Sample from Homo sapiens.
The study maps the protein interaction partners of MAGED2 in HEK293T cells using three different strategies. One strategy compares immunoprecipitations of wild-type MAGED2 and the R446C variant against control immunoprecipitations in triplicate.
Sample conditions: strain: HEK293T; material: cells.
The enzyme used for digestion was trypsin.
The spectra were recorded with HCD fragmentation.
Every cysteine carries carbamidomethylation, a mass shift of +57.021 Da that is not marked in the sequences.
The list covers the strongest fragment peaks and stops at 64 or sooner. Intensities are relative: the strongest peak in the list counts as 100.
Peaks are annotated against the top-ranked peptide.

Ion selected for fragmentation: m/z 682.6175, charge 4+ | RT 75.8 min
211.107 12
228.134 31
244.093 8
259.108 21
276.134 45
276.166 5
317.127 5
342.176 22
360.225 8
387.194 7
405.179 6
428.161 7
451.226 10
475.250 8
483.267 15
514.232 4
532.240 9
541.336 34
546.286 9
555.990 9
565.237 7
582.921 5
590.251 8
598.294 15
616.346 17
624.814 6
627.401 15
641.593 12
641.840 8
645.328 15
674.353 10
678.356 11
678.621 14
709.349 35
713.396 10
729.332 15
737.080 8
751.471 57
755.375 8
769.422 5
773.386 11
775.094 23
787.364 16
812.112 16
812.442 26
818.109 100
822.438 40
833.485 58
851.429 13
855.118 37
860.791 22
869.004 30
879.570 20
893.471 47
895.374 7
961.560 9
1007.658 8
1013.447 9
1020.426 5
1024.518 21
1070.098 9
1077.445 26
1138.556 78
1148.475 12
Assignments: 244.093 int. EN, 259.108 b2-NH3, 276.134 b2, 405.179 b3, 541.336 y5, 555.990 y15+++, 590.251 b5, 627.401 y11++, 678.356 precursor-NH3++++, 713.396 y20+++, 737.080 y21+++, 751.471 y7, 775.094 y22+++, 787.364 b15++, 818.109 y23+++, 833.485 y15++, 860.791 y24+++, 869.004 y16++, 879.570 y8, 961.560 y18++, 1007.658 y9
Proposed peptide: FQENASEGKAPAEDVFKKPLPPTVK
Probability: 0.99
Molecular formula: C124H195N31O38
Calculated mass: 2726.4279 Da
Precursor mass error: +4.7 ppm
Share of listed intensity explained: 43%
Taxon: Homo sapiens
Measured neutral mass: 2726.441 Da
Order taken from the database: S6-E7, G8-K9, P11-D14, P19-L20, P21-K25